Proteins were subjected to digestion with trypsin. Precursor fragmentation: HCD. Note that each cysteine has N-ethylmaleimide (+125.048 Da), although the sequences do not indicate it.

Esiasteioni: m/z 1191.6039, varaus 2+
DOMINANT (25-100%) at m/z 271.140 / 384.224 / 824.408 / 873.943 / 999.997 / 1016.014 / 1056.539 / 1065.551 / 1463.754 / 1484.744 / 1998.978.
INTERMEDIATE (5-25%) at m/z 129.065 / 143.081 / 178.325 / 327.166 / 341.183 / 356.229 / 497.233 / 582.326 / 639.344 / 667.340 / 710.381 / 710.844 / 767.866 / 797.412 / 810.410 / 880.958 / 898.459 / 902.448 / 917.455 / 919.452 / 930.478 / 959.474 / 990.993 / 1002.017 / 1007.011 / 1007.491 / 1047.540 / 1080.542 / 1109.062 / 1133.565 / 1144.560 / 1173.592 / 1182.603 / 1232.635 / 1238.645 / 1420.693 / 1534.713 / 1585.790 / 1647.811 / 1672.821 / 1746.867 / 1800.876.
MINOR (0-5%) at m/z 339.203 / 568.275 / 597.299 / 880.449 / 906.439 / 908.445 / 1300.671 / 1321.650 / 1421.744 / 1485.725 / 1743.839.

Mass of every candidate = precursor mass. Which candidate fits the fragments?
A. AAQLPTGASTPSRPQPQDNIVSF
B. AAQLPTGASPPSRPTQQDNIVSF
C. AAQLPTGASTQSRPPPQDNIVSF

Option: A; peptide: AAQLPTGASTPSRPQPQDNIVSF.

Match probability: 99%
Fragment annotation:
919.452 → y(8)
1144.560 → y(10)
1300.671 → y(11)
1484.744 → y(13)
1585.790 → y(14)
1672.821 → y(15)
1800.876 → y(17)
1998.978 → y(19)
999.997 → y(19) 2+
1056.539 → y(20) 2+
143.081 → b(2)
271.140 → b(3)
384.224 → b(4)
582.326 → b(6)
639.344 → b(7)
710.381 → b(8)
797.412 → b(9)
898.459 → b(10)
1238.645 → b(13)
1463.754 → b(15)
902.448 → b(18) 2+
959.474 → b(19) 2+
1016.014 → b(20) 2+
1065.551 → b(21) 2+
1109.062 → b(22) 2+
990.993 → y(19)-H2O 2+
1047.540 → y(20)-H2O 2+
880.449 → b(10)-H2O
1007.011 → b(20)-H2O 2+
1007.491 → b(20)-NH3 2+
356.229 → a(4)
1182.603 → p-H2O 2+
129.065 → internal GA
327.166 → internal PTGA
339.203 → internal QLP
667.340 → internal PQDNIV